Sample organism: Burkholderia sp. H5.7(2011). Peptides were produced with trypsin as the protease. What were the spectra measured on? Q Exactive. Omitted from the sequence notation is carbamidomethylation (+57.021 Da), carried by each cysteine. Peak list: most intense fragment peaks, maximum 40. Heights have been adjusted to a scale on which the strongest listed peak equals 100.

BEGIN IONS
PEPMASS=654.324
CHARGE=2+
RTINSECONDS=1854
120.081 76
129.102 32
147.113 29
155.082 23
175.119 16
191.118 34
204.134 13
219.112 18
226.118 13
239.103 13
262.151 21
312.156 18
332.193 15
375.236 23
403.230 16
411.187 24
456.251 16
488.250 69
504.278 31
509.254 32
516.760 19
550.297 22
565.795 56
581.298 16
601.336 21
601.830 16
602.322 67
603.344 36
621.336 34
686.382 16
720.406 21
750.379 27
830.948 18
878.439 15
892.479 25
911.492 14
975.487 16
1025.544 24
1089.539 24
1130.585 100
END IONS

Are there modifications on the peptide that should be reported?
Yes, it has oxidation on M7.

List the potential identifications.
1. FAGGPQM[Oxidation]VEISR | secure, 99%

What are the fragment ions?
120.081 is F immonium, 175.119 is y1, 191.118 is a2, 219.112 is b2, 262.151 is y2, 375.236 is y3, 456.251 is y8-64^2, 488.250 is y8^2, 504.278 is y4, 516.760 is y9^2, 603.344 is y5, 686.382 is y6-64, 750.379 is y6, 878.439 is y7, 911.492 is y8-64, 975.487 is y8, 1089.539 is y10